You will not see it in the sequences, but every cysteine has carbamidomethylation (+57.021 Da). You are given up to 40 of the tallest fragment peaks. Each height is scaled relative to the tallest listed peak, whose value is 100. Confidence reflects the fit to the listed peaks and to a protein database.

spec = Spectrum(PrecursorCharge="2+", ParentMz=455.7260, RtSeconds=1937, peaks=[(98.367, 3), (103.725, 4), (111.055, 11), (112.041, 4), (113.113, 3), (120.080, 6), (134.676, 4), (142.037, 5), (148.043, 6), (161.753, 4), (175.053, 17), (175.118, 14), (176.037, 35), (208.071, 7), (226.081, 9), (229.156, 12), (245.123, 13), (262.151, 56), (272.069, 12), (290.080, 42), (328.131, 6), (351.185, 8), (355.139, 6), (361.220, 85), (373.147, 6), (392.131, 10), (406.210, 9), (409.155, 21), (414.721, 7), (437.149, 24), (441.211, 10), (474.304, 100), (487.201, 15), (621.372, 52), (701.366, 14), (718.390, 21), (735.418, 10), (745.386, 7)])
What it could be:
1. [Formyl]-M[Oxidation]NFLVSR (confidence 0.90)
Modifications: formylation on the N-terminus and oxidation on M1; Formula: C39H63N11O12S; Error: -0.4 ppm; Matched intensity: 75%; Bonds covered: 6 of 6; From protein: Inner membrane protein YghB (yghB2, A0A0D8FX90); Position in protein: 1-7; Neutral mass: 909.437 Da
Ion assignments: y4 = 474.304, y3 = 361.220, y2 = 262.151, y5 = 621.372, b2 = 290.080, b1 = 176.037, b3 = 437.149, y6-NH3 = 718.390, a3 = 409.155, y1 = 175.118, y2-NH3 = 245.123, b2-H2O = 272.069, y6 = 735.418, b2-CH4SO = 226.081, imm F = 120.080, a1 = 148.043

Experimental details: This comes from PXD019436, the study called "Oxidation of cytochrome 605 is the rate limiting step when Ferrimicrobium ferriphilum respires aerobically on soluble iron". The sample was obtained from Ferrimicrobium acidiphilum DSM 19497. Proteolytic enzyme: trypsin. Instrument: Orbitrap Fusion; fragmentation: HCD.